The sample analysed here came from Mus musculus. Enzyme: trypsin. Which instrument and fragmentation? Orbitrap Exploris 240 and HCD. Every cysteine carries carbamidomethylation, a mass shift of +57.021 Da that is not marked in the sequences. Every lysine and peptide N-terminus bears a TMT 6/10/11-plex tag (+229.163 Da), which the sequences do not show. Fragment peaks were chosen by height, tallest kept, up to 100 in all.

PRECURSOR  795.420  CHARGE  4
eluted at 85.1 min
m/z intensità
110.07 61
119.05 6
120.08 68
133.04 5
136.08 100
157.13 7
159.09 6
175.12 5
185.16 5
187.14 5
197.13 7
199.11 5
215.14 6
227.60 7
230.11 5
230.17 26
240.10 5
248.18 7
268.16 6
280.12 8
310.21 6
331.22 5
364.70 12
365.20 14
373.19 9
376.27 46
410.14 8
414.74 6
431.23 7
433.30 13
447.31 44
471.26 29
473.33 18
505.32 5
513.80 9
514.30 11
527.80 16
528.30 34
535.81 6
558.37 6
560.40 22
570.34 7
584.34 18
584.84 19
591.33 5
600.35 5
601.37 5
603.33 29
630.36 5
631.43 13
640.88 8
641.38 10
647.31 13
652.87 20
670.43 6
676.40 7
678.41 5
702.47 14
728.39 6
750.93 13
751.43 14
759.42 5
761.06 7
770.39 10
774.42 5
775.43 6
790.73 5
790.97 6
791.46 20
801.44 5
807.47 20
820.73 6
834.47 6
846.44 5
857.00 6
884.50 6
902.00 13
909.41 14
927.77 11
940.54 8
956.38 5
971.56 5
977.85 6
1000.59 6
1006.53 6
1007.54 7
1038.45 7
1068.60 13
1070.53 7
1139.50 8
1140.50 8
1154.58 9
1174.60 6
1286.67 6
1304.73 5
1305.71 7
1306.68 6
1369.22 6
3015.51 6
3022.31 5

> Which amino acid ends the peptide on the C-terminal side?
Arginine (R)

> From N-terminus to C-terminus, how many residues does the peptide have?
Peptide length = 26 residues.

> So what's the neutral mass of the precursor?
3177.651 Da, obtained as 4 × (m/z − 1.00728).

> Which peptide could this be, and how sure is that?
LHFEALQHVPVLVLDVTEDFSENAAR [firm, 99%]

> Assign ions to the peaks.
  110.07 Imm-H
  120.08 Imm-F
  175.12 y1
  230.17 cleaved tag
  310.21 internal PVL
  431.23 y4
  603.33 b8++
  647.31 y6
  652.87 b9++
  750.93 b11++
  751.43 b11++ isotope
  807.47 b12++
  857.00 b13++
  909.41 y8
  940.54 b6
  1038.45 y9
  1068.60 b7
  1139.50 y10
  1140.50 y10 isotope
  1304.73 b9